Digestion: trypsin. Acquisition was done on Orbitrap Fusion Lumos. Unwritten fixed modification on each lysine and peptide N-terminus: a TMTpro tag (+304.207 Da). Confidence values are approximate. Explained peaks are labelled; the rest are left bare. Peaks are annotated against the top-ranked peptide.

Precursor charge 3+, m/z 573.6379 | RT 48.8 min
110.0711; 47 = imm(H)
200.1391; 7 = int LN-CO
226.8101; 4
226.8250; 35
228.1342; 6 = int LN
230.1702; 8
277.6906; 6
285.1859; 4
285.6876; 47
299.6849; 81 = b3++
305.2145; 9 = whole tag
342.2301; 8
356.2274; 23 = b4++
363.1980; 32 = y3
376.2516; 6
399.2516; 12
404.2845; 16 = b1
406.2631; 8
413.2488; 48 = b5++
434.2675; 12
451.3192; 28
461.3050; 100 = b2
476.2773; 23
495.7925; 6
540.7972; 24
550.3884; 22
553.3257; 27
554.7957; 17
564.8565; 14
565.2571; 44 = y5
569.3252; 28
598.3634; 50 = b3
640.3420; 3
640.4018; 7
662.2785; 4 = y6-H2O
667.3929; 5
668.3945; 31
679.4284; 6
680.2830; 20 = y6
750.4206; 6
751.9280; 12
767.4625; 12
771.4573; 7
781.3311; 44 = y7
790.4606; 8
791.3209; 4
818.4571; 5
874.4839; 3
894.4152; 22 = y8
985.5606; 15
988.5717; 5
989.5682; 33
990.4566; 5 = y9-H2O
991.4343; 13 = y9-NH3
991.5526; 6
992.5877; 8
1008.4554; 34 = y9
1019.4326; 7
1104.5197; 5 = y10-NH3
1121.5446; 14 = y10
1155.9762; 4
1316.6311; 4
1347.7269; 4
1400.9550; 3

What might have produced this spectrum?
VGHLNLTDSDTSR, 0.99

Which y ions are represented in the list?
y3, y5, y6, y7, y8, y9 and y10.

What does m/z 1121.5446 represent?
mz=1121.5446; ion=y10; description=the last 10 residues (LNLTDSDTSR), charge 1+

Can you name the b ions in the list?
b1, b2, b3, b4 and b5.